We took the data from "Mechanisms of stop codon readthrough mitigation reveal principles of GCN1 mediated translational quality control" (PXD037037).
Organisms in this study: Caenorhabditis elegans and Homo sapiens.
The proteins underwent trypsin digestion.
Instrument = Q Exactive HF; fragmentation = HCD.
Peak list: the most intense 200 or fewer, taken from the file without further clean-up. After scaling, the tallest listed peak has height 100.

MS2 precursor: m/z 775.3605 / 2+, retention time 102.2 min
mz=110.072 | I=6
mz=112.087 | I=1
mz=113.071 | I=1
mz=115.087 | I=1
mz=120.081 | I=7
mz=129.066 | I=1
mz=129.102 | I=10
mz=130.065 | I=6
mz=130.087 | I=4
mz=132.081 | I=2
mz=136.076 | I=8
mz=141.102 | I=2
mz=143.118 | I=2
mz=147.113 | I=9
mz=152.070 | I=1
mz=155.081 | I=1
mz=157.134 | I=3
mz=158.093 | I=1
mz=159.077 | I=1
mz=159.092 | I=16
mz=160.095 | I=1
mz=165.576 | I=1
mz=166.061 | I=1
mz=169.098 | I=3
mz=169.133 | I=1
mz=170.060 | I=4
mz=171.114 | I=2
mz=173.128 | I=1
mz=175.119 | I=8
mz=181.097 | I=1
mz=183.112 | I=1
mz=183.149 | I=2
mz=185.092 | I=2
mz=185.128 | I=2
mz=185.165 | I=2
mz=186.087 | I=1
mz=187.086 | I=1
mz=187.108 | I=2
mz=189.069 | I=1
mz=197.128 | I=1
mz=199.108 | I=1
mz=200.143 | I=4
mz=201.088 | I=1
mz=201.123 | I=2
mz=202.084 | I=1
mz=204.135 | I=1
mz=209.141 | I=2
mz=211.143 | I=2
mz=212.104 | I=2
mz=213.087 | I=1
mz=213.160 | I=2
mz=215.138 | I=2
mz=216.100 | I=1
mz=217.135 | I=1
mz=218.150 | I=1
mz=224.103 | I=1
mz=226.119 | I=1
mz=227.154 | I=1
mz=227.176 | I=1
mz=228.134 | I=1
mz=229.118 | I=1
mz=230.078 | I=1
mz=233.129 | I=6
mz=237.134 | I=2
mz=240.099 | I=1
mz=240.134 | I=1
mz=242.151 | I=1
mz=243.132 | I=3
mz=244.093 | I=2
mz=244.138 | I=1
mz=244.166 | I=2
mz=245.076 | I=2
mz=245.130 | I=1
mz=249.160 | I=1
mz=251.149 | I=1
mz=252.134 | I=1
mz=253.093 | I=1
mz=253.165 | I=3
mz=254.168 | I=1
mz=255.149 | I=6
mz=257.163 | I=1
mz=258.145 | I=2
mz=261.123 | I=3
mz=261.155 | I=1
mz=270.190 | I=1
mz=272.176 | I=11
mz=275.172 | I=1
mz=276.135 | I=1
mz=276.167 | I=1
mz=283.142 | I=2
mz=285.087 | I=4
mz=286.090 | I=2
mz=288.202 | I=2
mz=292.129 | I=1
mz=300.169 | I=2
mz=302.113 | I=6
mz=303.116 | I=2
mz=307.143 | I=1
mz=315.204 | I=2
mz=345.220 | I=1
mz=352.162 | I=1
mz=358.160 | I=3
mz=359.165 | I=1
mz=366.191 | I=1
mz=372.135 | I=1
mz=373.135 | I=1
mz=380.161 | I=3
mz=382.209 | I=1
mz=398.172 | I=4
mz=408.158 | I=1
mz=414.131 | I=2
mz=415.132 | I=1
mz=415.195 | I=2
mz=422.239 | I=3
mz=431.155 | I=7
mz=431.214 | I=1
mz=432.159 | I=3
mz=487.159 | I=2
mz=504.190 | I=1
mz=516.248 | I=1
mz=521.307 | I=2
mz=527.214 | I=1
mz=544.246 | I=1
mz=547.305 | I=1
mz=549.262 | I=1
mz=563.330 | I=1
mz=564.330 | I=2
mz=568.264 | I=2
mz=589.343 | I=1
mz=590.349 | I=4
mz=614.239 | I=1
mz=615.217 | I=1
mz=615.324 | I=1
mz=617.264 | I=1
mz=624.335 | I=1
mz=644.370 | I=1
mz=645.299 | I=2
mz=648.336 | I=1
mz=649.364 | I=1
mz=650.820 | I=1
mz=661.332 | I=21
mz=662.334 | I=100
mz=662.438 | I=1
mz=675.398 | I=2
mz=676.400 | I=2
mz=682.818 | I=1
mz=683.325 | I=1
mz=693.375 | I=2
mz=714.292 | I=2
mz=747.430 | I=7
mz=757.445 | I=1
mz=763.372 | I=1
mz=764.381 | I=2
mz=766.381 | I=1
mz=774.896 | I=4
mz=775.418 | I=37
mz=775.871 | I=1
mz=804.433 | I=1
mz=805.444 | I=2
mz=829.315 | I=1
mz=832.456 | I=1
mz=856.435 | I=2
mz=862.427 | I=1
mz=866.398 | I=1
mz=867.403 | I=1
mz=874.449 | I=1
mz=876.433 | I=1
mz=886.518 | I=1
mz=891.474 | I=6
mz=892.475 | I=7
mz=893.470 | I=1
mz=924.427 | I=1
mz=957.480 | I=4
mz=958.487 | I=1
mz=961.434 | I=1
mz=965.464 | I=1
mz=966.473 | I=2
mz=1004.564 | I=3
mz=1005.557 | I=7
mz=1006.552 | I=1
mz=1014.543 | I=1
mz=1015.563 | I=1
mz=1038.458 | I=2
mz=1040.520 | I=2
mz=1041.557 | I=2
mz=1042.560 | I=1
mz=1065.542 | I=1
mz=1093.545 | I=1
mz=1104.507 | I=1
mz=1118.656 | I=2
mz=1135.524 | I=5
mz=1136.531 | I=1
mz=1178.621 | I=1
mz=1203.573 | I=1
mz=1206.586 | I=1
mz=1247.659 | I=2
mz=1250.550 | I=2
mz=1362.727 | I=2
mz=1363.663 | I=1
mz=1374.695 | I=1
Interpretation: WLDPNC[Carbamidomethyl]DQVFQK - 0.99
PTMs: carbamidomethylation on C6
Theoretical neutral mass: 1548.7031 Da
Backbone bonds with an ion: 10 of 11
Taxon: Caenorhabditis elegans
Order not fixed by the main ion series: W1-L2
Identified fragments:
- 159.092: W immonium
- 272.176: a2
- 129.102: y1-18
- 147.113: y1
- 120.081: F immonium
- 1135.524: y9
- 130.087: y1-17
- 422.239: y3
- 1250.550: y10
- 415.195: b3
- 258.145: y2-17
- 300.169: b2
- 568.264: y9(2+)
- 764.381: y6
- 521.307: y4
- 1038.458: y8
- 160.095: W immonium isotope
- 275.172: y2
- 924.427: y7
- 1136.531: y9 isotope
- 649.364: y5
- 617.264: y10-17(2+)
- 257.163: y2-18
Likely interfering peptide: WDELLSEGRFPAK (2+), giving y2 218.150, b2 302.113, y3 315.204, b3 431.155, y7 804.433, y8 891.474